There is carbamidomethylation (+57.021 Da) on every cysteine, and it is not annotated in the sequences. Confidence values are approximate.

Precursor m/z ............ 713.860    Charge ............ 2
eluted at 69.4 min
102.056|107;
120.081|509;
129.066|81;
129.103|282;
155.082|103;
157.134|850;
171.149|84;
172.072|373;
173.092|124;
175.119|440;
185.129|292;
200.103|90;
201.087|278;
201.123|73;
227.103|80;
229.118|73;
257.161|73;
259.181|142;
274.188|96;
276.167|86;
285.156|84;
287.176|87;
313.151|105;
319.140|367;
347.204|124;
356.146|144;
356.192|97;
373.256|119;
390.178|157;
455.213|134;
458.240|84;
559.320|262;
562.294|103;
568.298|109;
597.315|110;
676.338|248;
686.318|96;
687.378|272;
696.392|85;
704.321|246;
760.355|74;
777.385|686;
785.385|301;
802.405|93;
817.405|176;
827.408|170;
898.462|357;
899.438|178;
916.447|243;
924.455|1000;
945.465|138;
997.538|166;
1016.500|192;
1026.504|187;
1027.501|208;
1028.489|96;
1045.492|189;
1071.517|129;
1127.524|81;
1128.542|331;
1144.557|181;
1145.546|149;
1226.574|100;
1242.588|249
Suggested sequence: AINGFFTNNTATR [0.99]
Elemental formula: C62H95N19O20
Bonds covered: 10 of 12
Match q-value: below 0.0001
Protein's organism: Dicentrarchus labrax
Precursor neutral mass: 1425.705 Da
Order not shown by the fragments: A1-I2, N9-T10
Peak annotations: 120.081 [immonium F]; 155.082 [int(TA-H2O)]; 157.134 [a2]; 172.072 [int(NG)]; 173.092 [int(TA)]; 175.119 [y1]; 185.129 [b2]; 276.167 [y2]; 285.156 [int(ING)]; 319.140 [int(NGF)]; 347.204 [y3]; 356.192 [b4]; 562.294 [y5]; 676.338 [y6]; 760.355 [y7-NH3]; 777.385 [y7]; 924.455 [y8]; 1071.517 [y9]; 1128.542 [y10]; 1242.588 [y11]

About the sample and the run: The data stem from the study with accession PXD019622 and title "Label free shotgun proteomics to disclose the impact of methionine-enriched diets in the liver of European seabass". The analysed material came from Dicentrarchus labrax. Conditions of this sample: material: liver; time: 85 days of feeding. enzyme=trypsin. Instrument: Q Exactive.